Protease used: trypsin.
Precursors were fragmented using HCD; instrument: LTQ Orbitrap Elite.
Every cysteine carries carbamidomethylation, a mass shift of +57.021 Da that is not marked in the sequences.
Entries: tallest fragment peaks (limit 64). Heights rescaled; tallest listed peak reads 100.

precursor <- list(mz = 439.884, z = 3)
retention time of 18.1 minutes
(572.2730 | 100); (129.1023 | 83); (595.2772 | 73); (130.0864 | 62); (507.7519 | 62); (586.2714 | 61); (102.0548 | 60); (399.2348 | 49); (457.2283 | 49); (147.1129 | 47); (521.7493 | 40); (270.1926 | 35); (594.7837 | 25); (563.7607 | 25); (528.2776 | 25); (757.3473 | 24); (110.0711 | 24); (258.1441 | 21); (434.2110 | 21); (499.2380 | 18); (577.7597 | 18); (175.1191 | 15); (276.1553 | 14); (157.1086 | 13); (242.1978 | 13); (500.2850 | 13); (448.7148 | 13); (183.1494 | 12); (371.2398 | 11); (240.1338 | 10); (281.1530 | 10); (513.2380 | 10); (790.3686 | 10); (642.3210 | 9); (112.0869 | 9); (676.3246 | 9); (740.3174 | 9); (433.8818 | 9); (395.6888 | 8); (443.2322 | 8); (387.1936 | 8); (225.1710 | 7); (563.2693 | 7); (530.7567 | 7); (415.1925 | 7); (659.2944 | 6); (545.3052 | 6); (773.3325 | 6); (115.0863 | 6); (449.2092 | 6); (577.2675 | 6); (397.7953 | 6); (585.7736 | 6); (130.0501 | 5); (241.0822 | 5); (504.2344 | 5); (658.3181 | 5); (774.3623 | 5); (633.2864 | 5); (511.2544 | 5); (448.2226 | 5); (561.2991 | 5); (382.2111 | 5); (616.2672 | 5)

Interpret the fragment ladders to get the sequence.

Neutral mass 1316.630 Da (precursor m/z 439.884, 3+).

y ions in order from the C-terminus, measured from water plus a proton (19.018):
y1 147.1129: +128.0951 = K
y2 276.1553: +129.0424 = E
y4 561.2991: +285.1438 = a gap consistent with E + R, or V + W
y5 676.3246: +115.0255 = D
y6 790.3686: +114.0440 = N
The gap from the last y ion to the whole peptide (MH+) is 527.27, which corresponds to residues not identified by this step

b series, read from the N-terminus, beginning at a proton (1.007):
b2 270.1926: +269.1853 = a gap consistent with L/I + R
b3 399.2348: +129.0422 = E
b4 528.2776: +129.0428 = E
b5 642.3210: +114.0434 = N
b6 757.3473: +115.0263 = D

From these steps alone: <gap 269.1853>EEND<gap 285.1438>EK.

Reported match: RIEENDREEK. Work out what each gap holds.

RI accounts for the 269.1853 gap (calc. 269.185).
RE accounts for the 285.1438 gap (calc. 285.144).
The whole peptide comes to 1316.632 Da, against 1316.630 measured.

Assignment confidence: high
Annotation: 147.1129 [y1], 276.1553 [y2], 561.2991 [y4], 281.1530 [y4^2], 676.3246 [y5], 790.3686 [y6], 395.6888 [y6^2], 270.1926 [b2], 399.2348 [b3], 528.2776 [b4], 642.3210 [b5], 757.3473 [b6], 457.2283 [b7^2], 521.7493 [b8^2], 586.2714 [b9^2], 129.1023 [y1-18], 130.0864 [y1-17], 258.1441 [y2-18], 658.3181 [y5-18], 659.2944 [y5-17], 572.2730 [y9-18^2], 382.2111 [b3-17], 511.2544 [b4-17], 740.3174 [b6-17], 448.2226 [b7-18^2], 448.7148 [b7-17^2], 513.2380 [b8-17^2], 577.2675 [b9-18^2], 577.7597 [b9-17^2], 242.1978 [a2], 371.2398 [a3], 500.2850 [a4], 433.8818 [p-18^3], 434.2110 [p-17^3], 415.1925 [REE internal], 102.0548 [E immonium], 112.0869 [R-17 immonium]